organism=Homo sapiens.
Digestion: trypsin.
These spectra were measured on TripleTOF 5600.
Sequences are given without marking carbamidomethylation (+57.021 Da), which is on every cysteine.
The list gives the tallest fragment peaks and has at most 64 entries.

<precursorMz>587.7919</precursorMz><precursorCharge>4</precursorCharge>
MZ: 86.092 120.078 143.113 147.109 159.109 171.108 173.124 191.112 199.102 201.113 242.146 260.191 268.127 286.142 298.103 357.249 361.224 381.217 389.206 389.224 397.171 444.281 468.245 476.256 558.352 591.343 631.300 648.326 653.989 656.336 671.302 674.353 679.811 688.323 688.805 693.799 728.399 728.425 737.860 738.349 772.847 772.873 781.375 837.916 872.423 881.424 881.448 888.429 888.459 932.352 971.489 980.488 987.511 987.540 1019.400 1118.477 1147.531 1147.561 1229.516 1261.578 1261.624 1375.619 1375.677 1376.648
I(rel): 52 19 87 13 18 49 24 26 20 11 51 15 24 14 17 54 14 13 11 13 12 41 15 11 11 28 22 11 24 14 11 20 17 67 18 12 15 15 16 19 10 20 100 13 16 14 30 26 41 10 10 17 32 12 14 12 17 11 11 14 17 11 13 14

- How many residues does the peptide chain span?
  Residues: 21.

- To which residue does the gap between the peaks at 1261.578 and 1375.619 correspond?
  Gap 114.041: asparagine (N), residue mass 114.043.

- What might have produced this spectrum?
  - GIAFPTSISVNNCVCHFSPLK - 0.99

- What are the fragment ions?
  120.08 = imm F | 242.15 = b3 | 286.14 = internal-PTS | 357.25 = y3 | 361.22 = a4 | 389.21 = internal-TSIS | 389.22 = b4 | 444.28 = y4 | 591.34 = y5 | 631.30 = y10++ | 653.99 = y17+++ | 656.34 = b7-H2O | 674.35 = b7 | 679.81 = y11-NH3++ | 688.32 = y11++ | 728.40 = y6 | 737.86 = y12++ | 772.85 = y13-NH3++ | 781.38 = y13++ | 837.92 = y14++ | 872.42 = y15-H2O++ | 881.42 = y15++ | 888.43 = y7 | 980.49 = y17++ | 987.51 = y8 | 1147.53 = y9 | 1261.58 = y10 | 1375.62 = y11

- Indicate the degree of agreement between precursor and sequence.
  Calc. m/z 587.7936, error -2.9 ppm.

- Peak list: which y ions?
  y3, y4, y5, y6, y7, y8, y9, y10, y11, y12, y13, y14, y15 and y17.

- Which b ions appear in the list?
  b3, b4 and b7.

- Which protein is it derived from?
  Proliferation-associated protein 2G4 (PA2G4, Q9UQ80), residues 73 to 93.